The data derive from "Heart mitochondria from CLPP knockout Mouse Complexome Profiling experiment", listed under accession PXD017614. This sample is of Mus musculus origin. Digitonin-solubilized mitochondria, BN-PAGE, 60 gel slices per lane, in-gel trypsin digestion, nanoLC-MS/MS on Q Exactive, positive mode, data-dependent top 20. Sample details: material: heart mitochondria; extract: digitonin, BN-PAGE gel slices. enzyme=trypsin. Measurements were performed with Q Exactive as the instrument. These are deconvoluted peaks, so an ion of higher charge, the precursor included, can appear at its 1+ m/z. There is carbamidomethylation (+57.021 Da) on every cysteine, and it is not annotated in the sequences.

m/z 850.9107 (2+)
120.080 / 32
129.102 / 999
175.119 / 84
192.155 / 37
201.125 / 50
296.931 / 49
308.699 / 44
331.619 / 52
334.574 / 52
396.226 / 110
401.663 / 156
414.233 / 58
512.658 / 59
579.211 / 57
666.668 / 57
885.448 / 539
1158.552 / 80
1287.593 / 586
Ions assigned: 175.119 = y1 +R, 885.448 = y7, 1158.552 = y10 +GSE, 1287.593 = y11 +E, 414.233 = b4, 396.226 = b4-H2O, 201.125 = int. VT
Proposed sequence: GEKVEGSEPSVTYYR - fairly confident, 90%
Mods: none
Theoretical neutral mass: 1699.8053 Da
Mass error: +0.9 ppm
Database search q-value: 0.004
Organism: Mus musculus
Precursor neutral mass: 1699.807 Da
Specificity: one end was not made by the enzyme
Stretches of unproven order: G1-V4, G6-E8, P9-Y14